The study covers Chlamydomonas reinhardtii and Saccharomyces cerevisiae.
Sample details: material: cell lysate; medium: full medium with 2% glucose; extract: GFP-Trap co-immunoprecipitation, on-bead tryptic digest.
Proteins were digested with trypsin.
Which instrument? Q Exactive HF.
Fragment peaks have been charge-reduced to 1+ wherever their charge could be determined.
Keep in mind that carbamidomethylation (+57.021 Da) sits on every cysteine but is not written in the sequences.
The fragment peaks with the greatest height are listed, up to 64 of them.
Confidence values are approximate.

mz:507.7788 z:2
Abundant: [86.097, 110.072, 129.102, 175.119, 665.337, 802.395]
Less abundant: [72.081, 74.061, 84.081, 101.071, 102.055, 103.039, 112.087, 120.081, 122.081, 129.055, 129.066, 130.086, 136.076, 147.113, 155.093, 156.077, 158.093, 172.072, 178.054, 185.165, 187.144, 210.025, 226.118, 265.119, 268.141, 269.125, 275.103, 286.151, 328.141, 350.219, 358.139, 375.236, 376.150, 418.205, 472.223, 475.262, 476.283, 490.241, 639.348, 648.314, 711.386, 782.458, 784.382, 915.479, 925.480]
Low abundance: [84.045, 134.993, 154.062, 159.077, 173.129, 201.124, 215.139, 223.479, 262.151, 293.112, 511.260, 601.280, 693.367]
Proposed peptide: VIHW(kyn)QATR
Confidence in the match: probable, 90%
Molecular formula: C45H71N15O12
Explained intensity: 51%
From protein: ATP-dependent 6-phosphofructokinase subunit beta (PFK2, P16862)
Location: 939-946
Observed mass: 1013.543 Da
Stretches of unproven order: Q5-T7
Ions assigned: y1 (175.119), y4 (475.262), y5 (665.337), y6 (802.395), y7 (915.479), b3 (350.219), y1-17 (158.093), y5-17 (648.314), y6-18 (784.382), a2 (185.165), int. HW(kyn) (328.141), Imm-V (72.081), Imm-T (74.061), Imm-Q-17 (84.045), Imm-L/I (86.097), Imm-Q (101.071), Imm-H (110.072), Imm-R-17 (112.087)